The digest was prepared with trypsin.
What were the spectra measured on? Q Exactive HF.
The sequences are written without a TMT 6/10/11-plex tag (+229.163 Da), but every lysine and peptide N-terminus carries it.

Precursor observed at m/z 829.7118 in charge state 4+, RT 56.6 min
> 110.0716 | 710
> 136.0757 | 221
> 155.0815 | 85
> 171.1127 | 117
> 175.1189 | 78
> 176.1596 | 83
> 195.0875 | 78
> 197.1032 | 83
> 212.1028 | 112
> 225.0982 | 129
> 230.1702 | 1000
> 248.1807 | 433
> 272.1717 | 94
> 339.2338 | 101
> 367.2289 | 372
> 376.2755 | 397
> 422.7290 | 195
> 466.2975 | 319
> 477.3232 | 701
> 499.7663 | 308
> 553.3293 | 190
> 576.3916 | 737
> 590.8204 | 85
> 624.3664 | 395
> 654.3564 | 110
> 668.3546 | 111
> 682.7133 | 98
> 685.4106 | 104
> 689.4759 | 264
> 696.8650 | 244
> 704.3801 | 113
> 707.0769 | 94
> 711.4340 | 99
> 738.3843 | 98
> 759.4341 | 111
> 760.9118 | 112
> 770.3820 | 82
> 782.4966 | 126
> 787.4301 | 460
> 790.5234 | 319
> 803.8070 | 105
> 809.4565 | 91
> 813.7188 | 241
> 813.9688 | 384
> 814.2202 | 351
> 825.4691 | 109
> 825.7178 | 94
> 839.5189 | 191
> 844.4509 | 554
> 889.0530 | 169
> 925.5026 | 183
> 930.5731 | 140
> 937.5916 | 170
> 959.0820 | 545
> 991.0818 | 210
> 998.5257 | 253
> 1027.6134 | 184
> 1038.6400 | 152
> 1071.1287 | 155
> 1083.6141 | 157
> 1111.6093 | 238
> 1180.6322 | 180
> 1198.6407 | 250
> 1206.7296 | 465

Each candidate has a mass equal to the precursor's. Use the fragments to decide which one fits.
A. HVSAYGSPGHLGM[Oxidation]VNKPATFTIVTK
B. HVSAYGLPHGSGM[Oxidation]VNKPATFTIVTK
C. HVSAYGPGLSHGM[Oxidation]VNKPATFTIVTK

HVSAYGPGLSHGM[Oxidation]VNKPATFTIVTK, listed as C. Matched b and y ions per candidate: 22 for A, 22 for B and 26 for C.

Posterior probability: 0.99
Ion assignments:
110.0716,immonium H
136.0757,immonium Y
155.0815,internal GP
171.1127,internal GL
195.0875,internal HG
197.1032,internal SH-CO
212.1028,internal GPG
225.0982,internal SH
230.1702,intact tag
339.2338,a1
367.2289,b1
376.2755,y1
422.7290,b6++
466.2975,b2
477.3232,y2
499.7663,b8++
553.3293,b3
576.3916,y3
590.8204,b10-H2O++
624.3664,b4
668.3546,b11++
689.4759,y4
696.8650,b12++
759.4341,a5
770.3820,b13++
782.4966,y10++
787.4301,b5
790.5234,y5
813.7188,p-CH4SO++++
813.9688,p-CH4SO++++ M+1
814.2202,p-CH4SO++++ M+2
839.5189,y11++
844.4509,b6
889.0530,y12++
937.5916,y6
959.0820,y14-CH4SO++
991.0818,y14++
998.5257,b8
1038.6400,y7
1083.6141,a9
1111.6093,b9
1180.6322,b10-H2O
1198.6407,b10
1206.7296,y9